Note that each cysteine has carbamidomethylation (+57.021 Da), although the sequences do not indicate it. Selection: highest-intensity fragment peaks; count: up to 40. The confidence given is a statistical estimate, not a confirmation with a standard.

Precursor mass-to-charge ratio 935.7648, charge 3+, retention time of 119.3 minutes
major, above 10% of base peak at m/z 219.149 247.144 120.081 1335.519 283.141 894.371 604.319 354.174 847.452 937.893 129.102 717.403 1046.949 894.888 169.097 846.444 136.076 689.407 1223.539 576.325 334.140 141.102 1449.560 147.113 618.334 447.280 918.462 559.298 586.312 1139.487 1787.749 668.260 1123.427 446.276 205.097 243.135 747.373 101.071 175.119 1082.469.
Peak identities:
  101.071 immonium Q
  120.081 immonium F
  129.102 y1-H2O
  141.102 internal PA-CO
  147.113 y1
  169.097 internal PA
  219.149 a2
  247.144 b2
  283.141 internal PAN
  668.260 y10²⁺
  894.371 y14²⁺
  937.893 y15²⁺
  1046.949 y17²⁺
  1082.469 y18²⁺
  1123.427 y8
  1139.487 y19²⁺
  1223.539 y21²⁺
  1335.519 y10
  1449.560 y11
  1787.749 y14
Match: FVLPANAFASPLQNPDNHCFCT(fo)EK (prob. 35%) / other (prob. 65%)
Neutral mass: 2804.273 Da

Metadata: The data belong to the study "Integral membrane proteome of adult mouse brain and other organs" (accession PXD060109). Sample organism: Mus musculus. The sample: genotype: wild type; material: heart; extract: integral membrane fraction (carbonate-extracted); time: adult. Digestion enzyme: trypsin.